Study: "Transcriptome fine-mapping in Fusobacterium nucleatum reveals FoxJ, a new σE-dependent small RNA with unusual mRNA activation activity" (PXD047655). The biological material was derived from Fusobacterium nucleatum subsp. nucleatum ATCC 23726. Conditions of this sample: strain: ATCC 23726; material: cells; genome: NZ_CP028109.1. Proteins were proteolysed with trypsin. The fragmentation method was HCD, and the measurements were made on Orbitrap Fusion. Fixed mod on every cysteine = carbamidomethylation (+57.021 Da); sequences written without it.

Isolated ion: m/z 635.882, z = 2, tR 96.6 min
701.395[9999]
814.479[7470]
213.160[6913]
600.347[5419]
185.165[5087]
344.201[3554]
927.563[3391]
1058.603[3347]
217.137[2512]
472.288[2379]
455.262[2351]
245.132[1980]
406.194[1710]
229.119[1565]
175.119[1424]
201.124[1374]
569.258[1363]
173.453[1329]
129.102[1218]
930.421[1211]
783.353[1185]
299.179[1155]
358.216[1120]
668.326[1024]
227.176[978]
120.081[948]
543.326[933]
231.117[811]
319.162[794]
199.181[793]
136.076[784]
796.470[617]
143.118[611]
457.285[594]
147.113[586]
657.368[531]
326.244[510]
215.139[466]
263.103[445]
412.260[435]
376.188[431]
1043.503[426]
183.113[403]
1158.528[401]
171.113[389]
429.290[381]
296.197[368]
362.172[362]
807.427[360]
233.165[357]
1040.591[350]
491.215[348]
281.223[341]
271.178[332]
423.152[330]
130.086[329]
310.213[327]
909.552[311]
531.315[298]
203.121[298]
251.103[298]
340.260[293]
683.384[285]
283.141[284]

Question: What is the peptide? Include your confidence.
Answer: LVMLLTGAPSIR [99%]

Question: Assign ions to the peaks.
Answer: 175.119 (y1), 472.288 (y4), 543.326 (y5), 600.347 (y6), 701.395 (y7), 814.479 (y8), 927.563 (y9), 1058.603 (y10), 213.160 (b2), 344.201 (b3), 457.285 (b4), 271.178 (y2-NH3), 455.262 (y4-NH3), 683.384 (y7-H2O), 796.470 (y8-H2O), 909.552 (y9-H2O), 1040.591 (y10-H2O), 185.165 (a2), 429.290 (a4), 183.113 (int. SI-H2O), 199.181 (int. LL-CO), 201.124 (int. SI), 203.121 (int. VM-CO), 215.139 (int. LT), 217.137 (int. ML-CO), 227.176 (int. LL), 231.117 (int. VM), 245.132 (int. ML), 358.216 (int. MLL)
Probable second peptide in the scan: IDIFDVYSGDK, charge 2, m/z 636.31; its peaks: 147.113 (y1), 229.119 (b2), 319.162 (y3), 406.194 (y4), 569.258 (y5), 668.326 (y6), 783.353 (y7), 930.421 (y8), 1043.503 (y9), 1158.528 (y10)